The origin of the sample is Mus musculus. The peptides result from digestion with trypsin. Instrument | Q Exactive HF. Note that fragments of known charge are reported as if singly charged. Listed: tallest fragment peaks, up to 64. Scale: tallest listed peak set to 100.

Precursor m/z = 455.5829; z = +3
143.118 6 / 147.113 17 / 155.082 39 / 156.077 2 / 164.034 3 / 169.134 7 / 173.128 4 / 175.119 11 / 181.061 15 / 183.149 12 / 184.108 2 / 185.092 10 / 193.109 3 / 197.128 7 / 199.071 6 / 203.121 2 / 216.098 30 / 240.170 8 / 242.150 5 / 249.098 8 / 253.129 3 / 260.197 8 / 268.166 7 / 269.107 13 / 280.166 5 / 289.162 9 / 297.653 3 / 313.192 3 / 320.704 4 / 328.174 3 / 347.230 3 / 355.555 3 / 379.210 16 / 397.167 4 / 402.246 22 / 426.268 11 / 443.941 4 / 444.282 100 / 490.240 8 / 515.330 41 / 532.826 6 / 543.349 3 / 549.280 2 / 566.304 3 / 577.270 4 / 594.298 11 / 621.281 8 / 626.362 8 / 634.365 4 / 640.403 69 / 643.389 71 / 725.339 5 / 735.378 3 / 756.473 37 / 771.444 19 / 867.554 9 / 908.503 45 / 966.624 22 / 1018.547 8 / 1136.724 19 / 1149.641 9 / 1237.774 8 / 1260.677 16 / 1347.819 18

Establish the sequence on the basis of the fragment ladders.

Taking the precursor at m/z 455.5829 with its charge of 3+, we get a neutral mass of 1363.727 Da.

y ladder as read from the C-terminus, with water plus a proton (19.018) as the base:
y1 147.113: +128.095 = K
y2 260.197: +113.084 = L/I
y3 347.230: +87.033 = S
y4 444.282: +97.052 = P
y5 543.349: +99.067 = V
y6 640.403: +97.054 = P
y7 771.444: +131.041 = M
y8 908.503: +137.059 = H
y10 1149.641: +241.138 = perhaps L/I + Q (order unknown)
What is left from the last y ion to MH+: 215.09 = perhaps N + T, or Q + S (order unknown)

b series from the N-terminal end, starting value H+ (1.007):
b2 216.098: +215.091 = perhaps N + T, or Q + S (order unknown)
b? 594.298: +378.200 = a stretch that the mass alone does not identify
b? 725.339: +131.041 = M

Together the steps give <215.091><241.138>HMPVPSLK, with each open stretch written as its mass. L = Leu or Ile.

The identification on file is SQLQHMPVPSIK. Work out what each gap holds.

- SQ: calculated 215.091, observed 215.091
- LQ: calculated 241.143, observed 241.138
Total: 1363.728 Da calculated, 1363.727 Da from the precursor.

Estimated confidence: 99%
Ion assignments: 444.282 y4 | 640.403 y6 | 908.503 y8 | 216.098 b2 | 771.444 y7 | 147.113 y1 | 379.210 LQH internal | 1260.677 y11-NH3 | 269.107 HM internal | 426.268 y4-H2O | 594.298 b5 | 185.092 PS internal | 1149.641 y10 | 1018.547 y9-H2O | 260.197 y2 | 197.128 PV internal | 169.134 PV-CO internal | 199.071 b2-NH3 | 725.339 b6 | 242.150 QL internal | 320.704 y6 2+ | 397.167 QHM internal | 577.270 b5-NH3 | 566.304 a5 | 543.349 y5 | 297.653 b5 2+ | 347.230 y3